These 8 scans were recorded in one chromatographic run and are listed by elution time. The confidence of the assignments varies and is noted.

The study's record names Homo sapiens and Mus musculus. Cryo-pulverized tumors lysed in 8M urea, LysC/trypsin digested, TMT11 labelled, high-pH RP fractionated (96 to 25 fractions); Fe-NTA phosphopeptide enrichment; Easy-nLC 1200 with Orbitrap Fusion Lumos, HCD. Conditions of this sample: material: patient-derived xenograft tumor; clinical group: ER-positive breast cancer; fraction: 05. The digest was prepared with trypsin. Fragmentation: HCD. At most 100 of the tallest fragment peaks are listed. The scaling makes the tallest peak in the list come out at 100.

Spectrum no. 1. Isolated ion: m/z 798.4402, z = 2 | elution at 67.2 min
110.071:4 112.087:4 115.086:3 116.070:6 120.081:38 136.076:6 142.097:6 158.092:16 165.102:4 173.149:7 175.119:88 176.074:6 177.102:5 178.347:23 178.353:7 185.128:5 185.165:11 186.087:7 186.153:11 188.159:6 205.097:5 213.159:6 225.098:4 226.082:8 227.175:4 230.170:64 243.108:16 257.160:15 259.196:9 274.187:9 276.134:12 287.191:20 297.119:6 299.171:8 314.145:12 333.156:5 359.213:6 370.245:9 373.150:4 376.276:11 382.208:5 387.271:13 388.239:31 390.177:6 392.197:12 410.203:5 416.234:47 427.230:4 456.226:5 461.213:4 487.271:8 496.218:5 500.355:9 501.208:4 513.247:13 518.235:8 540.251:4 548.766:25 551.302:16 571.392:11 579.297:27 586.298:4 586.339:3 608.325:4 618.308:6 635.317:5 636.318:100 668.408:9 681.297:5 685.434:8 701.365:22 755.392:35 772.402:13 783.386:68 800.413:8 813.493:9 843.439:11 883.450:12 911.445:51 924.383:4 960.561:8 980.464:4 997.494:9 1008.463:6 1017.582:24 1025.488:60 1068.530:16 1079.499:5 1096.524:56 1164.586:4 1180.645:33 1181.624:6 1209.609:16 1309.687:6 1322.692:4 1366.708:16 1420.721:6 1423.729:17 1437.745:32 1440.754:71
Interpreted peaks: 175.119 is y1 +R; 274.187 is y2 +V; 387.271 is y3 +L; 500.355 is y4 +I; 571.392 is y5 +A; 685.434 is y6 +N; 813.493 is y7 +Q; 960.561 is y8 +F; 1017.582 is y9 +G; 1180.645 is y10 +Y; 1309.687 is y11 +E; 287.191 is b1 +[+229.1629]-G; 416.234 is b2 +E; 579.297 is b3 +Y; 636.318 is b4 +G; 783.386 is b5 +F; 911.445 is b6 +Q; 1025.488 is b7 +N; 1096.524 is b8 +A; 1209.609 is b9 +I; 1322.692 is b10 +L; 158.092 is y1-NH3; 257.160 is y2-NH3; 370.245 is y3-NH3; 668.408 is y6-NH3; 618.308 is b4-H2O; 1008.463 is b7-NH3; 1079.499 is b8-NH3; 259.196 is a1; 388.239 is a2; 551.302 is a3; 608.325 is a4; 755.392 is a5; 883.450 is a6; 997.494 is a7; 1068.530 is a8; 177.102 is internal-GF-CO; 185.128 is internal-AI; 185.165 is internal-LV-CO; 186.087 is internal-NA; 205.097 is internal-GF; 213.159 is internal-LV; 227.175 is internal-IL; 243.108 is internal-QN; 276.134 is internal-FQ; 299.171 is internal-NAI; 314.145 is internal-QNA; 333.156 is internal-GFQ; 390.177 is internal-FQN; 427.230 is internal-QNAI; 461.213 is internal-FQNA; 496.218 is internal-YGFQ; 112.087 is R-NH3 immonium; 120.081 is F immonium; 136.076 is Y immonium; 230.170 is cleaved tag
What it could be:
  [+229.1629]-GEYGFQNAILVR - 50%
  [+229.1629]-GEYGFQNALIVR - 50%
Mass alone cannot separate the I and L versions.
Measured neutral mass: 1594.866 Da

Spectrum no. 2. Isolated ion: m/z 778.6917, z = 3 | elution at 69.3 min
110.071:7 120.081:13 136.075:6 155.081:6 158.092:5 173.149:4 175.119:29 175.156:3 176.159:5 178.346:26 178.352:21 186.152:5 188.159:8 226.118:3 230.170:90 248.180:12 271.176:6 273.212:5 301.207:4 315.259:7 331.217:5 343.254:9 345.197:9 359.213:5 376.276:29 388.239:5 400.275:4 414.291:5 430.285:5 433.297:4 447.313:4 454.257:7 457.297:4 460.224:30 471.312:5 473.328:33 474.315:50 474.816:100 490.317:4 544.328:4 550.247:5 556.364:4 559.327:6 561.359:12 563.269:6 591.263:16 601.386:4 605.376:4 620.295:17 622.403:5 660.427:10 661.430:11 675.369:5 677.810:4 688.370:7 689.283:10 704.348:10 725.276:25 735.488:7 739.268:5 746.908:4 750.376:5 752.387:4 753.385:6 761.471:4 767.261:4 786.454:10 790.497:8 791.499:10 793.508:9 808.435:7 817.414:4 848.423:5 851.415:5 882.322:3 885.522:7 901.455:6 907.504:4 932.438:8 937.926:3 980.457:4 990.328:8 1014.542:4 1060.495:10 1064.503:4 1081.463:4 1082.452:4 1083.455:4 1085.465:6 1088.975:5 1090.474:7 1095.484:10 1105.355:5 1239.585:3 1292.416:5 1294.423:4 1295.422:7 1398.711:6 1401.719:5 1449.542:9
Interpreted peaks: 376.276 is y1 +K[+229.1629]; 473.328 is y2 +P; 786.454 is y5 +PSE; 885.522 is y6 +V; 1239.585 is y9 +C[+57.0215]GD[+21.9819]; 620.295 is y9 2+; 677.810 is y10 2+ +D; 937.926 is y14 2+; 345.197 is b1 +[+229.1629]-D; 460.224 is b2 +D; 591.263 is b3 +M; 704.348 is b4 +I; 851.415 is b5 +F; 980.457 is b6 +E; 1095.484 is b7 +D; 1449.542 is b10 +C[+57.0215]GD[+21.9819]; 563.269 is a3; 120.081 is F immonium; 230.170 is cleaved tag
What it could be:
  [+229.1629]-DDMIFEDC[+57.0215]GDVPSEPK[+229.1629] plus a sodium ion in place of a proton (+21.982 Da), site not determined - 90%
Protein match: Sodium/potassium-transporting ATPase subunit beta-1 (ATP1B1, P05026)
Measured neutral mass: 2333.053 Da

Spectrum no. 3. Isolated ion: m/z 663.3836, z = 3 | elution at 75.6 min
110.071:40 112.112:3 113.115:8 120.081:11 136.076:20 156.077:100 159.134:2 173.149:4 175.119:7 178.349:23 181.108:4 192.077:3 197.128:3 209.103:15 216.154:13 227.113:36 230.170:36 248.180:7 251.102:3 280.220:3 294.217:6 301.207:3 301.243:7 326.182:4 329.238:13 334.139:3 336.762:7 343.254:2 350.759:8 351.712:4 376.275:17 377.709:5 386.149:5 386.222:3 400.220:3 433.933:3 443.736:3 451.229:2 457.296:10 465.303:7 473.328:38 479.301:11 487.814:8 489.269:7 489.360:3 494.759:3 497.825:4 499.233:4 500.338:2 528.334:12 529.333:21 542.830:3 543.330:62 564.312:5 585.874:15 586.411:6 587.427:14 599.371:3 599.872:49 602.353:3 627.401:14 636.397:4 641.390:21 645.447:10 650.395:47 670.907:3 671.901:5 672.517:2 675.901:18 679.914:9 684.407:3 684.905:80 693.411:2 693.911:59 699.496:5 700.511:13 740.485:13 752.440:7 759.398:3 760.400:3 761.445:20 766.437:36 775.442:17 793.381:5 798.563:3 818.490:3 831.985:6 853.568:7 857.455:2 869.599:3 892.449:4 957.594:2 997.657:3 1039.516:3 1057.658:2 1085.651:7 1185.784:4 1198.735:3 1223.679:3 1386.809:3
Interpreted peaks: 156.077 is y1 +H; 227.113 is y2 +A; 326.182 is y3 +V; 587.427 is b1 +[+229.1629]-K[+229.1629]; 294.217 is b1 2+; 700.511 is b2 +L; 350.759 is b2 2+; 957.594 is b4 +PC[+57.0215]; 479.301 is b4 2+; 1085.651 is b5 +Q; 543.330 is b5 2+; 1198.735 is b6 +I; 599.872 is b6 2+; 650.395 is b7 2+ +T; 1386.809 is b8 +S; 693.911 is b8 2+; 775.442 is b9 2+ +Y; 831.985 is b10 2+ +L; 209.103 is y2-H2O; 641.390 is b7-H2O 2+; 684.905 is b8-H2O 2+; 766.437 is b9-H2O 2+; 672.517 is a2; 1057.658 is a5; 251.102 is internal-SY; 386.149 is internal-PC[+57.0215]Q; 499.233 is internal-LPC[+57.0215]Q; 110.071 is H immonium; 136.076 is Y immonium; 230.170 is cleaved tag
What it could be:
  [+229.1629]-K[+229.1629]LPC[+57.0215]QITSYLVAH - 99%
Theoretical neutral mass: 1987.1330 Da
Intensity explained: 60%
Measured neutral mass: 1987.129 Da

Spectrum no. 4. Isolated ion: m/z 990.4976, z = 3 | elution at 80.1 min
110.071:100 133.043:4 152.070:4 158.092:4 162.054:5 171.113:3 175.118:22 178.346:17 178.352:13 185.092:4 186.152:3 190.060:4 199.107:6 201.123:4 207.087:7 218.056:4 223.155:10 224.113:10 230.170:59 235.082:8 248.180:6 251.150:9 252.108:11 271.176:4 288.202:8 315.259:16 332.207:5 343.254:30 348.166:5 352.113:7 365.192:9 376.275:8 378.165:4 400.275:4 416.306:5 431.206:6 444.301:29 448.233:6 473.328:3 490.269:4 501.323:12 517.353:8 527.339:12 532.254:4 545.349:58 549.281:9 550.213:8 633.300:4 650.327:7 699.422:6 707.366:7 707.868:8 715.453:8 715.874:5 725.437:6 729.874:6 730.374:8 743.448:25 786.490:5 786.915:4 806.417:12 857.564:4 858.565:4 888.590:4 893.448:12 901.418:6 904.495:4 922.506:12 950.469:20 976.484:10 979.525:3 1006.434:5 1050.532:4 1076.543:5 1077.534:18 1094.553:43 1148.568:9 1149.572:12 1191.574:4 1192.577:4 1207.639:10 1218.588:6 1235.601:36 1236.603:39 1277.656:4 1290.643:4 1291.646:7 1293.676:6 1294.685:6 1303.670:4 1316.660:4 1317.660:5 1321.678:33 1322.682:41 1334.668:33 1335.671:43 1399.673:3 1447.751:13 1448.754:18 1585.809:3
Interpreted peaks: none
What it could be: no reliable match
Measured neutral mass: 2968.471 Da

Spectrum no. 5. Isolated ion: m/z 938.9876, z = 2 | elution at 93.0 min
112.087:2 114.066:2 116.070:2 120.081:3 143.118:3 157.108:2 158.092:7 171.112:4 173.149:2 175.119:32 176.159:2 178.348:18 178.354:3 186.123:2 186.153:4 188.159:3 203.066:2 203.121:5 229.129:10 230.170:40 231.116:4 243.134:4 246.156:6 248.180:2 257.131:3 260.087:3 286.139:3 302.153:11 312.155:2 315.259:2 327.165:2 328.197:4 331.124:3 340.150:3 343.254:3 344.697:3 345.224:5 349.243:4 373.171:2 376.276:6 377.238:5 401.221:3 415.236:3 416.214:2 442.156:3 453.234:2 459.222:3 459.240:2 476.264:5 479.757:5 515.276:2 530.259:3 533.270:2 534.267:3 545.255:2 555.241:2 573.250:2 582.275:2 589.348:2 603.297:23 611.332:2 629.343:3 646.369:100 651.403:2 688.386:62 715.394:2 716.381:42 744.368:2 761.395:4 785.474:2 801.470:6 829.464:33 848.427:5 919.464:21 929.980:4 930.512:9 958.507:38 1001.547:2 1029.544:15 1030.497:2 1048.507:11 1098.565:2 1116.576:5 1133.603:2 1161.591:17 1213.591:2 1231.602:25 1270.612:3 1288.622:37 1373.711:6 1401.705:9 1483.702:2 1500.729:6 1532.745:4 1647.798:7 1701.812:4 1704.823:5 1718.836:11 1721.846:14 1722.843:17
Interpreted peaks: 175.119 is y1 +R; 246.156 is y2 +A; 345.224 is y3 +V; 476.264 is y4 +M; 589.348 is y5 +I; 646.369 is y6 +G; 761.395 is y7 +D; 848.427 is y8 +S; 919.464 is y9 +A; 1048.507 is y10 +E; 1161.591 is y11 +L; 1500.729 is y14 +D[-18.0106]EI; 377.238 is b1 +[+229.1629]-F; 603.297 is b3 +D[-18.0106]E; 716.381 is b4 +I; 829.464 is b5 +L; 958.507 is b6 +E; 1029.544 is b7 +A; 1116.576 is b8 +S; 1231.602 is b9 +D; 1288.622 is b10 +G; 1401.705 is b11 +I; 1532.745 is b12 +M; 157.108 is y1-H2O; 158.092 is y1-NH3; 229.129 is y2-NH3; 328.197 is y3-NH3; 459.240 is y4-NH3; 629.343 is y6-NH3; 744.368 is y7-NH3; 1030.497 is y10-H2O; 1483.702 is y14-NH3; 1098.565 is b8-H2O; 1213.591 is b9-H2O; 1270.612 is b10-H2O; 349.243 is a1; 688.386 is a4; 801.470 is a5; 930.512 is a6; 1001.547 is a7; 1373.711 is a11; 929.980 is prec-H2O 2+; 143.118 is internal-GI-CO; 171.112 is internal-GI; 203.066 is internal-SD; 203.121 is internal-MV-CO; 231.116 is internal-MV; 243.134 is internal-EI; 260.087 is internal-SDG; 286.139 is internal-DGI; 302.153 is internal-GIM; 331.124 is internal-ASDG; 340.150 is internal-D[-18.0106]EI; 373.171 is internal-SDGI; 401.221 is internal-GIMV; 415.236 is internal-IMVA; 453.234 is internal-D[-18.0106]EIL; 112.087 is R-NH3 immonium; 120.081 is F immonium; 230.170 is cleaved tag
What it could be:
  [+229.1629]-FD[-18.0106]EILEASDGIMVAR - 85%
  [+229.1629]-FDE[-18.0106]ILEASDGIMVAR - 5%
The doubt is over which residue is modified.
Theoretical neutral mass: 1875.9603 Da
Intensity explained: 81%
Measured neutral mass: 1875.961 Da

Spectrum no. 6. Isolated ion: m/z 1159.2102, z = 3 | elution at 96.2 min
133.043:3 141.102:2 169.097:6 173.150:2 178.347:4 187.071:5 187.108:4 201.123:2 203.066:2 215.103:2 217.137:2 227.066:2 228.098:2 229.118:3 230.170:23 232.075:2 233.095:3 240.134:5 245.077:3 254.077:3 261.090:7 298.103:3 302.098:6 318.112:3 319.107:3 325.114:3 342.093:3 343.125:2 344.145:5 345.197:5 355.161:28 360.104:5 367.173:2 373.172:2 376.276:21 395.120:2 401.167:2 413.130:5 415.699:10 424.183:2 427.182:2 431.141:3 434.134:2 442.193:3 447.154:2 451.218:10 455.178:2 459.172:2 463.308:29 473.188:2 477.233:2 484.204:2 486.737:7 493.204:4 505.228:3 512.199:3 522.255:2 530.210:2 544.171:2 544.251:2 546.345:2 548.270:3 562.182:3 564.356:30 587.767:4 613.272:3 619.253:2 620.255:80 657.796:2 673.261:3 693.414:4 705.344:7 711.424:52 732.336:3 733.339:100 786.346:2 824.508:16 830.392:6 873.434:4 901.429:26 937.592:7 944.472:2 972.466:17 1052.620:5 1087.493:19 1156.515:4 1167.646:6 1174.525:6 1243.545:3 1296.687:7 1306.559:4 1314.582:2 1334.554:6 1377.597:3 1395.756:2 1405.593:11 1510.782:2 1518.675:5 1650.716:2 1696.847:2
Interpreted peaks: 376.276 is y1 +K[+229.1629]; 463.308 is y2 +S; 564.356 is y3 +T; 711.424 is y4 +F; 824.508 is y5 +I; 937.592 is y6 +L; 1052.620 is y7 +D; 1167.646 is y8 +D; 1296.687 is y9 +E; 1395.756 is y10 +V; 1510.782 is y11 +D; 1696.847 is y13 +GE; 345.197 is b1 +[+229.1629]-D; 505.228 is b2 +C[+57.0215]; 620.255 is b3 +D; 733.339 is b4 +L; 830.392 is b5 +P; 901.429 is b6 +A; 972.466 is b7 +A; 1087.493 is b8 +D; 1174.525 is b9 +S; 1334.554 is b10 +C[+57.0215]; 1405.593 is b11 +A; 1518.675 is b12 +I; 546.345 is y3-H2O; 693.414 is y4-H2O; 1156.515 is b9-H2O; 477.233 is a2; 705.344 is a4; 873.434 is a6; 944.472 is a7; 1306.559 is a10; 1377.597 is a11; 141.102 is internal-PA-CO; 169.097 is internal-PA; 187.071 is internal-AD; 187.108 is internal-DV-CO; 201.123 is internal-DL-CO; 203.066 is internal-DS; 215.103 is internal-DV; 227.066 is internal-ED-H2O; 229.118 is internal-DL; 232.075 is internal-C[+57.0215]A; 233.095 is internal-ME-CO; 240.134 is internal-PAA; 245.077 is internal-ED; 261.090 is internal-ME; 302.098 is internal-GED; 318.112 is internal-MEG; 319.107 is internal-SC[+57.0215]A; 342.093 is internal-EDD-H2O; 344.145 is internal-EDV; 355.161 is internal-PAAD; 360.104 is internal-EDD; 401.167 is internal-GEDV; 431.141 is internal-EGED; 434.134 is internal-ADSC[+57.0215]; 442.193 is internal-PAADS; 447.154 is internal-MEGE; 459.172 is internal-DVED; 473.188 is internal-EDVE; 133.043 is C(cam) immonium; 230.170 is cleaved tag
What it could be:
  [+229.1629]-DC[+57.0215]DLPAADSC[+57.0215]AIMEGEDVEDDLIFTSK[+229.1629] selected as M+1 - 99%
Theoretical neutral mass: 3473.5930 Da
Intensity explained: 85%
Protein match: Endosome/lysosome-associated apoptosis and autophagy regulator 1 (ELAPOR1, Q6UXG2)
Measured neutral mass: 3474.609 Da (M+1 peak)

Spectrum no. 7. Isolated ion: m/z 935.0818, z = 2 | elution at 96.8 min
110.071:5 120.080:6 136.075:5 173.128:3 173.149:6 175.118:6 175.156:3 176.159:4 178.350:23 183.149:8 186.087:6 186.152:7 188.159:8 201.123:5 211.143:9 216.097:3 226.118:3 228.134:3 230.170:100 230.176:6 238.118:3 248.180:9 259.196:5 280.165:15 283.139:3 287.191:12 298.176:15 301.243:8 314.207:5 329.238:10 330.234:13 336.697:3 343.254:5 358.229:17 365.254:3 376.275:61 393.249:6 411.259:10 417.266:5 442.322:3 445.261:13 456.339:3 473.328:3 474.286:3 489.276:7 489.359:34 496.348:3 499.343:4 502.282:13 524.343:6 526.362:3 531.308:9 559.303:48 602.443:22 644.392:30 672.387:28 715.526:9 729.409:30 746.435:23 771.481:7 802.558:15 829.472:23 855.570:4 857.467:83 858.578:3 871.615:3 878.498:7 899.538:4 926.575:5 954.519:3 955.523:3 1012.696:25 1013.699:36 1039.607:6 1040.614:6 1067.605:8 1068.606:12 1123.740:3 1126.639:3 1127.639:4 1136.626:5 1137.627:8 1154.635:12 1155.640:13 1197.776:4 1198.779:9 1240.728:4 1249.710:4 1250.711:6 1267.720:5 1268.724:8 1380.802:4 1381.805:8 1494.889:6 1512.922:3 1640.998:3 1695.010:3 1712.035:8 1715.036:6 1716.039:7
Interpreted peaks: 376.275 is y1 +K[+229.1629]; 489.359 is y2 +L; 602.443 is y3 +L; 715.526 is y4 +L; 802.558 is y5 +S; 1012.696 is y7 +PL; 1197.776 is y9 +GQ; 287.191 is b1 +[+229.1629]-G; 358.229 is b2 +A; 445.261 is b3 +S; 502.282 is b4 +G; 559.303 is b5 +G; 672.387 is b6 +I; 729.409 is b7 +G; 857.467 is b8 +Q; 954.519 is b9 +P; 1067.605 is b10 +L; 1154.635 is b11 +S; 1267.720 is b12 +L; 1380.802 is b13 +L; 1136.626 is b11-H2O; 1249.710 is b12-H2O; 259.196 is a1; 330.234 is a2; 417.266 is a3; 474.286 is a4; 531.308 is a5; 644.392 is a6; 829.472 is a8; 1039.607 is a10; 1126.639 is a11; 926.575 is prec-NH3 2+; 173.128 is internal-LS-CO; 183.149 is internal-PL-CO; 186.087 is internal-GQ; 201.123 is internal-LS; 211.143 is internal-PL; 216.097 is internal-ASG; 226.118 is internal-QP; 228.134 is internal-GGI; 280.165 is internal-PLS-H2O; 283.139 is internal-GQP; 298.176 is internal-PLS; 314.207 is internal-LSL; 411.259 is internal-PLSL; 524.343 is internal-PLSLL; 230.170 is cleaved tag; 955.523 is b9 iso1; 1040.614 is a10 iso1; 1127.639 is a11 iso1; 1155.640 is b11 iso1
What it could be:
  [+229.1629]-GASGGIGQPLSLLLK[+229.1629] - 99%
Theoretical neutral mass: 1868.1501 Da
Intensity explained: 70%
Measured neutral mass: 1868.149 Da

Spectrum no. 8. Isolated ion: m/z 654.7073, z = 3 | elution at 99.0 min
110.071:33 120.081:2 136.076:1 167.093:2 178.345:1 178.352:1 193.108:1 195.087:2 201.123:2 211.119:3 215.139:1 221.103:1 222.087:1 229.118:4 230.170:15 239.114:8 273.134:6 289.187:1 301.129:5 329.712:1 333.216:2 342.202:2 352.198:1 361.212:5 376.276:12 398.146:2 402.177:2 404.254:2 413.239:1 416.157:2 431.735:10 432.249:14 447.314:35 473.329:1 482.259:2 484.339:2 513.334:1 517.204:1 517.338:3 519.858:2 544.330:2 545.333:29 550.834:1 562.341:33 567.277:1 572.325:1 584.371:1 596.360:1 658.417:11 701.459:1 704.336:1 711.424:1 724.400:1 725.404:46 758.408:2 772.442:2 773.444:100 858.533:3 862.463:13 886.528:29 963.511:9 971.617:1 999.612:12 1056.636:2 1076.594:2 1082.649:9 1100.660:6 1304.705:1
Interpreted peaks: 376.276 is y1 +K[+229.1629]; 447.314 is y2 +A; 562.341 is y3 +D; 725.404 is y4 +Y; 862.463 is y5 +H; 431.735 is y5 2+; 963.511 is y6 +T; 482.259 is y6 2+; 1076.594 is y7 +L; 1304.705 is y9 +DI; 361.212 is b1 +[+229.1629]-M; 432.249 is b2 +A; 545.333 is b3 +I; 658.417 is b4 +I; 773.444 is b5 +D; 886.528 is b6 +I; 999.612 is b7 +L; 1100.660 is b8 +T; 758.408 is b11 2+ +HYD; 544.330 is y3-H2O; 1082.649 is b8-H2O; 333.216 is a1; 404.254 is a2; 517.338 is a3; 858.533 is a6; 971.617 is a7; 201.123 is internal-ID-CO; 211.119 is internal-TH-CO; 215.139 is internal-LT; 221.103 is internal-TH-H2O; 229.118 is internal-ID; 239.114 is internal-TH; 273.134 is internal-HY-CO; 301.129 is internal-HY; 342.202 is internal-IID; 352.198 is internal-LTH; 402.177 is internal-THY; 413.239 is internal-AIID; 416.157 is internal-HYD; 517.204 is internal-THYD; 110.071 is H immonium; 136.076 is Y immonium; 230.170 is cleaved tag
What it could be:
  [+229.1629]-MAIIDILTHYDAK[+229.1629] - 99%
Theoretical neutral mass: 1961.1062 Da
Intensity explained: 93%
Measured neutral mass: 1961.100 Da